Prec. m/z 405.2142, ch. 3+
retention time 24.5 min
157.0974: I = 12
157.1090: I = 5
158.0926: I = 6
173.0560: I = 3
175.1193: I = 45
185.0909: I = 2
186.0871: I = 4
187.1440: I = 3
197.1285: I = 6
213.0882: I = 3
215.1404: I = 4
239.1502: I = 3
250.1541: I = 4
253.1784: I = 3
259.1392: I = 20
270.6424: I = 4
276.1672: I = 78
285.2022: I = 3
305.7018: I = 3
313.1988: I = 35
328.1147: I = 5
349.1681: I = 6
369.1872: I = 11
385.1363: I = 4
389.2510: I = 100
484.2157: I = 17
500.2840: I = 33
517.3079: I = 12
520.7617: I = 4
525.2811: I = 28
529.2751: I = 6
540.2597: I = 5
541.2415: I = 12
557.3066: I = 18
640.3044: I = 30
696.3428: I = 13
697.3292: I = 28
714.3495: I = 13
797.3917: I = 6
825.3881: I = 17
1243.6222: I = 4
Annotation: 157.10: b2 | 157.11: y1-18 | 158.09: y1-17 | 173.06: internal DG | 175.12: y1 | 185.09: internal PD-28 | 186.09: internal GQ | 187.14: internal IT-28 | 197.13: internal IT-18 | 213.09: internal PD | 215.14: internal IT | 250.15: y4-18^2 | 259.14: y2-17 | 276.17: y2 | 285.20: a3 | 313.20: b3 | 328.11: internal PDD | 349.17: b7^2 | 369.19: internal RPD | 385.14: internal PDDG | 389.25: y3 | 484.22: internal RPDD | 500.28: y4-17 | 517.31: y4 | 520.76: y9-17^2 | 525.28: b5 | 529.28: y9^2 | 557.31: y5-17 | 640.30: b6 | 697.33: b7 | 797.39: a8 | 825.39: b8
Best match: GVRPDDGQITR
How sure: firm
Calculated mass: 1212.6211 Da | Intensity explained: 90% | Bonds covered: 8 of 10 | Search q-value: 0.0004 | Observed mass: 1212.621 Da

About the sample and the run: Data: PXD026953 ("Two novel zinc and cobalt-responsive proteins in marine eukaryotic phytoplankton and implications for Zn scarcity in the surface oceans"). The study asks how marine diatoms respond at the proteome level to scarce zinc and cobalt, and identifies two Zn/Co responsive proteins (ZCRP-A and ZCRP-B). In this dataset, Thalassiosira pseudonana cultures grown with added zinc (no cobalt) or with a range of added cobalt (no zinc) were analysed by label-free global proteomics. The sample: organism: Thalassiosira pseudonana; strain: CCMP1335; material: whole cells; treatment: cobalt added (no zinc); time: log phase; medium: EDTA-buffered trace metal seawater medium. The protease here was trypsin. MS/MS acquired on Q Exactive.